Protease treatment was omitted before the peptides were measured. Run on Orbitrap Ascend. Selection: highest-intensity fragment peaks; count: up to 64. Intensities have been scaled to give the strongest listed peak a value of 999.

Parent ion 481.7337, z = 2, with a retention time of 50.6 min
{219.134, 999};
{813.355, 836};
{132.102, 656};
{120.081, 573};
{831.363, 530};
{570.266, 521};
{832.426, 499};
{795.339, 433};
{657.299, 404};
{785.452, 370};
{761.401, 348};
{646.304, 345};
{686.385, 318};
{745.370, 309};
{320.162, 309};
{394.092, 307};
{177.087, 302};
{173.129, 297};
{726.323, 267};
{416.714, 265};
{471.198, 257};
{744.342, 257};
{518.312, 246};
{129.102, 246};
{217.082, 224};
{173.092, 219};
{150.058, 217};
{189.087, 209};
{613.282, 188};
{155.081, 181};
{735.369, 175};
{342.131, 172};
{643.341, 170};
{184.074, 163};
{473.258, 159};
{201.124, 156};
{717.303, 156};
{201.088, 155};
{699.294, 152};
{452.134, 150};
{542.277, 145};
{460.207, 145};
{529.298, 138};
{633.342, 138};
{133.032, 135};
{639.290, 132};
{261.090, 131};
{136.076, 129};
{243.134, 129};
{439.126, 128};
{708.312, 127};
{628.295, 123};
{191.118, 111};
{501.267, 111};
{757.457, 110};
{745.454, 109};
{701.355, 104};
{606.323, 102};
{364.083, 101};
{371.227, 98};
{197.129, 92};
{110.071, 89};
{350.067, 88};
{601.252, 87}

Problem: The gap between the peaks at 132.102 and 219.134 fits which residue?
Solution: That is a gap of 87.032, so it matches serine (S) (residue mass 87.032).

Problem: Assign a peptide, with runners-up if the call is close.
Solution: {"FADHVSSSL": 0.99}

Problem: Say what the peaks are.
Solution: 110.071 (immonium H), 120.081 (immonium F), 132.102 (y(1)), 191.118 (a(2)), 201.124 (y(2)-18), 219.134 (y(2)), 471.198 (b(4)), 570.266 (b(5)), 639.290 (b(6)-18), 657.299 (b(6)), 726.323 (b(7)-18), 813.355 (b(8)-18), 831.363 (b(8))

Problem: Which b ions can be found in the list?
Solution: b4, b5, b6 and b8.